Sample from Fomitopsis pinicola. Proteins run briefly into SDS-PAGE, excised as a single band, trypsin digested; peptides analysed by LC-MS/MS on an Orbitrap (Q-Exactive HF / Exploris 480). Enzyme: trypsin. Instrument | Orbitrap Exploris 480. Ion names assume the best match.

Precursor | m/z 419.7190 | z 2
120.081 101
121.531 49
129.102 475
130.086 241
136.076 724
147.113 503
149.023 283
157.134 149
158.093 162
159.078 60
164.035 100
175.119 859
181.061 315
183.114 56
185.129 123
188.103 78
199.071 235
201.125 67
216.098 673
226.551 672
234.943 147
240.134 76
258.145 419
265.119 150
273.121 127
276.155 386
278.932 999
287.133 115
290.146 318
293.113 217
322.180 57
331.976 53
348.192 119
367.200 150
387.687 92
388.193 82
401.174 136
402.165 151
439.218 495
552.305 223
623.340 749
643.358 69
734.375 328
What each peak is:
- y1, 147.113
- y2, 276.155
- y3, 439.218
- y4, 552.305
- y5, 623.340
- b2, 216.098
- b3, 287.133
- y1-H2O, 129.102
- y1-NH3, 130.086
- y2-H2O, 258.145
- y6-NH3, 734.375
- y6-H2O++, 367.200
- b2-NH3, 199.071
- a2, 188.103
- internal AL-CO, 157.134
- internal AL, 185.129
- internal YE-CO, 265.119
- internal YE, 293.113
- internal ALY, 348.192
- imm Y, 136.076
Proposed sequence: SQALYEK (confident, 99%)
Modified residues: none; Precursor mass error: +0.3 ppm; Order not fixed by the main ion series: S1-Q2